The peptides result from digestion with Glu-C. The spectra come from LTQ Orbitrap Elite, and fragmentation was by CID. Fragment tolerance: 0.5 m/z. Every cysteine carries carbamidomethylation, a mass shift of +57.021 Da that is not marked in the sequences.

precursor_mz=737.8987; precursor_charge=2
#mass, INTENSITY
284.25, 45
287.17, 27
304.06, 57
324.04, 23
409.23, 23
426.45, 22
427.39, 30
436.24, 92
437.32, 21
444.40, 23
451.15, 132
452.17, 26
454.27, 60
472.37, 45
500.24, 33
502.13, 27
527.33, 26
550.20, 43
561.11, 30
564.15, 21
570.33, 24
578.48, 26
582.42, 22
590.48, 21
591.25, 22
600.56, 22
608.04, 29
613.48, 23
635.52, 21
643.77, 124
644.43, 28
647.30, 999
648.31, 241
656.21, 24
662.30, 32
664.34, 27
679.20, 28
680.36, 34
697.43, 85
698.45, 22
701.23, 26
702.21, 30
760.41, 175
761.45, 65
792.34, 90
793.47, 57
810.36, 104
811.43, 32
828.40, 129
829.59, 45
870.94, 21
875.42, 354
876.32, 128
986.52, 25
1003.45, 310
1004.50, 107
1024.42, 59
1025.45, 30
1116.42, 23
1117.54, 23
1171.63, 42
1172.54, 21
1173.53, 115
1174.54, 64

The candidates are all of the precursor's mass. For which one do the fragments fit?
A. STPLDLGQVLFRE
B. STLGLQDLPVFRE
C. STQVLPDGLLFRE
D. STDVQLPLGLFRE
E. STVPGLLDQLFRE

Choice B, STLGLQDLPVFRE.

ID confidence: 99%
Fragment annotation: y(2)-NH3 287.17 | y(2) 304.06 | y(3) 451.15 | y(3) isotope 452.17 | b(5)-H2O 454.27 | y(4) 550.20 | y(11) 2+ 643.77 | y(5) 647.30 | y(5) isotope 648.31 | b(7)-H2O 697.43 | b(7)-H2O isotope 698.45 | y(6) 760.41 | y(6) isotope 761.45 | b(8)-H2O 810.36 | b(8) 828.40 | b(8) isotope 829.59 | y(7) 875.42 | y(7) isotope 876.32 | y(8)-NH3 986.52 | y(8) 1003.45 | y(8) isotope 1004.50 | b(10) 1024.42 | b(10) isotope 1025.45 | b(11) 1171.63 | b(11) isotope 1172.54 | y(10) 1173.53 | y(10) isotope 1174.54